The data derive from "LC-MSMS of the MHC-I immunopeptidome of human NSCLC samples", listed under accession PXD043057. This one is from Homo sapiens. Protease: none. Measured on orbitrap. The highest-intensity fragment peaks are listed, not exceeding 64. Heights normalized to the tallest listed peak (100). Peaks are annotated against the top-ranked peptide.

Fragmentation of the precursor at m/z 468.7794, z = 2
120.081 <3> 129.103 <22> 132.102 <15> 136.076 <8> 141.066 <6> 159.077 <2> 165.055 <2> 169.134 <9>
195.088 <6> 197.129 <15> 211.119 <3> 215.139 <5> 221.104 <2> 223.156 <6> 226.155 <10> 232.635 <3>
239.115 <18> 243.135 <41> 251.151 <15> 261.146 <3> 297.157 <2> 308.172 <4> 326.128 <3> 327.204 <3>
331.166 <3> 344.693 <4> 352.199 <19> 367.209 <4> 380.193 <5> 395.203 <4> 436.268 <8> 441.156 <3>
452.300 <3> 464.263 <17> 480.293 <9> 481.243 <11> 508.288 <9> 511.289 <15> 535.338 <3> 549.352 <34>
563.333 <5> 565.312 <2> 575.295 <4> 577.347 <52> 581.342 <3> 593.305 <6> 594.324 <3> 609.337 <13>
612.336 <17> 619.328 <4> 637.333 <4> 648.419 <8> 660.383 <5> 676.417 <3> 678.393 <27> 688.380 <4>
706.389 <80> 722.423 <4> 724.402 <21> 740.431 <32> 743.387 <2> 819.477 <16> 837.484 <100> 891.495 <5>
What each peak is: y1 (132.102), a2 (169.134), b2 (197.129), y2-H2O (243.135), y2 (261.146), int. PKT (327.204), int. THL (352.199), int. KTH (367.209), int. HLE (380.193), int. PKTH (464.263), int. KTHL (480.293), int. THLE (481.243), y4 (511.289), a5 (535.338), b5 (563.333), int. PKTHL (577.347), y5-H2O (594.324), y5 (612.336), a6 (648.419), b6 (676.417), int. PKTHLE (706.389), y6-H2O (722.423), y6 (740.431), y7-H2O (819.477), y7 (837.484)
Candidate peptides:
#1 VPKTHLEL | firm
Error: +0.2 ppm | Explained intensity: 63% | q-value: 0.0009